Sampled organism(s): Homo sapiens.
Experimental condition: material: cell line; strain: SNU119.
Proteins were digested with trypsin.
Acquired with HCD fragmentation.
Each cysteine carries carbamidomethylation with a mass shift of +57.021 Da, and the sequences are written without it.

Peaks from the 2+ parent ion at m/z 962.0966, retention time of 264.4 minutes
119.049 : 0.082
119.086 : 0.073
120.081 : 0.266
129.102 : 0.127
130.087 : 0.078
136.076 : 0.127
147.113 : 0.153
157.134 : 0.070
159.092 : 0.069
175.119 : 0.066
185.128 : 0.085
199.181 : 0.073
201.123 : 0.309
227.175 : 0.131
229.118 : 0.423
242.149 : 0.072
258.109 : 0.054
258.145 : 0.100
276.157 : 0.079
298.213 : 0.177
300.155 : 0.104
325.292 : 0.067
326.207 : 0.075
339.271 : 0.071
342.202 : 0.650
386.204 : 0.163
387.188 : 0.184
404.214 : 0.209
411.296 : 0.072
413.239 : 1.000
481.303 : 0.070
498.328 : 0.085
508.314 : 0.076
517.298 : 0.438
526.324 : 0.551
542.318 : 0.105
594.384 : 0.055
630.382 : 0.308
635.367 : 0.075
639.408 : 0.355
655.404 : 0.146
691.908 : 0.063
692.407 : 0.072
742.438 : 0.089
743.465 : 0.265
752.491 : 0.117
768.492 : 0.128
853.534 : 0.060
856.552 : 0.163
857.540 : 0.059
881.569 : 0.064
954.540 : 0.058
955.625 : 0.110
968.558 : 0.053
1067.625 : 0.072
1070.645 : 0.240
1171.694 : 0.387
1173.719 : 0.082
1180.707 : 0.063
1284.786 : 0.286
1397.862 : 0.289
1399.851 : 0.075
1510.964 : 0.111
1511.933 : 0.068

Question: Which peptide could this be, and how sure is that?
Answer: DILAILLTDVLLLLQEK [99%]

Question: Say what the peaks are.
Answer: b4+ (413.239); b3+ (342.202); b5+ (526.324); y4+ (517.298); b2+ (229.118); y10+ (1171.694); b6+ (639.408); a2+ (201.123); y5+ (630.382); y12+ (1397.862); y11+ (1284.786); y6+ (743.465); y9+ (1070.645); y3+ (404.214); y3-NH3+ (387.188); int. ILA (298.213); y7+ (856.552); y3-H2O+ (386.204); y1+ (147.113); int. IL (227.175); y1-H2O+ (129.102); b7+ (752.491); y8+ (955.625); y2-H2O+ (258.145); int. LA (185.128); a5+ (498.328); y2+ (276.157); y1-NH3+ (130.087); b5-H2O+ (508.314); int. IL-CO (199.181); b10+ (1067.625); int. ILAI (411.296); int. LQ (242.149); int. LA-CO (157.134); b8+ (853.534); int. QE (258.109); b9+ (968.558)

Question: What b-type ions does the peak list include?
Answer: b2, b3, b4, b5, b6, b7, b8, b9 and b10.